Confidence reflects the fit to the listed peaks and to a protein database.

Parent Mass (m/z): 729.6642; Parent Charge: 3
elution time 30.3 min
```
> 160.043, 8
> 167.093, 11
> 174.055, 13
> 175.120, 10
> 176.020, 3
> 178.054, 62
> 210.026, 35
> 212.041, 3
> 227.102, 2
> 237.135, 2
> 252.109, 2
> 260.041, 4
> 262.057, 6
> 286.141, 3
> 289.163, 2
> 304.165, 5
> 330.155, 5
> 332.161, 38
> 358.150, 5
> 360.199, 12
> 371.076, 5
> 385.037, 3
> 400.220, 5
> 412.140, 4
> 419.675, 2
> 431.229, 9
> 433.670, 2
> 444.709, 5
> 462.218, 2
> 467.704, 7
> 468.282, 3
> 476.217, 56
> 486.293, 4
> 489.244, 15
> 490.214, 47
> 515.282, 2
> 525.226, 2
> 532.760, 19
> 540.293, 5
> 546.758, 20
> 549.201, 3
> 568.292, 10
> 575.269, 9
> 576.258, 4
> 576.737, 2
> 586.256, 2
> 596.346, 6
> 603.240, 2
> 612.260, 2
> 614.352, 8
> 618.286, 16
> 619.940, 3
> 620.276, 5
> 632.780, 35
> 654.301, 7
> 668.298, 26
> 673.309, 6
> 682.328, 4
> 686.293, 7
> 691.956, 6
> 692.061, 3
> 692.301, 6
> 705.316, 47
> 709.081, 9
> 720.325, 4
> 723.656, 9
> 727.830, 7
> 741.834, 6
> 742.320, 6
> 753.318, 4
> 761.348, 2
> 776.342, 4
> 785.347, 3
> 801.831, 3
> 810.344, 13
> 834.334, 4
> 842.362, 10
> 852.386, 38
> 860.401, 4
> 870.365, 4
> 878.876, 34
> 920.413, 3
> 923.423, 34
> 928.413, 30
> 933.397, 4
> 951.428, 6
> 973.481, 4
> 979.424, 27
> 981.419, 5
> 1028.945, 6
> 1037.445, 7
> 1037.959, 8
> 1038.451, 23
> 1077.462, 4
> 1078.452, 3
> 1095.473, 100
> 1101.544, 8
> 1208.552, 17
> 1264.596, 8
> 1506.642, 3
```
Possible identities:
- IW(diox)VHNC(cam)HIGDAFSEEANR [very likely]
Formula: C93H135N29O31S
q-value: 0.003
From protein: Lysyl oxidase homolog 3 (LOXL3, P58215)
Location: 722-739
Measured neutral mass: 2185.971 Da
Peak assignments: 175.12 -> y1, 289.16 -> y2, 360.20 -> y3, 489.24 -> y4, 618.29 -> y5, 705.32 -> y6, 852.39 -> y7, 923.42 -> y8, 462.22 -> y8²⁺, 1038.45 -> y9, 1095.47 -> y10, 1208.55 -> y11, 673.31 -> y12²⁺, 753.32 -> y13²⁺, 810.34 -> y14²⁺, 878.88 -> y15²⁺, 586.26 -> y15³⁺, 928.41 -> y16²⁺, 1037.45 -> y17²⁺, 332.16 -> b2, 431.23 -> b3, 568.29 -> b4, 682.33 -> b5, 842.36 -> b6, 979.42 -> b7, 490.21 -> b7²⁺, 546.76 -> b8²⁺, 575.27 -> b9²⁺, 632.78 -> b10²⁺, 668.30 -> b11²⁺, 741.83 -> b12²⁺, 785.35 -> b13²⁺, 1077.46 -> y10-H2O, 1078.45 -> y10-NH3, 801.83 -> y14-NH3²⁺, 870.37 -> y15-NH3²⁺, 1028.95 -> y17-NH3²⁺, 776.34 -> b13-H2O²⁺, 304.17 -> a2, 540.29 -> a4, 951.43 -> a7, 723.66 -> precursor-H2O³⁺, 237.14 -> VH internal, 252.11 -> HN internal, 286.14 -> IGD internal, 412.14 -> HNC(cam) internal, 525.23 -> NC(cam)HI internal, 549.20 -> HNC(cam)H internal

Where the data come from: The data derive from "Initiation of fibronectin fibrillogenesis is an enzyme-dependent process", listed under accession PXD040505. The sample is from Homo sapiens. Peptides were produced with trypsin as the protease. The method of fragmentation was HCD.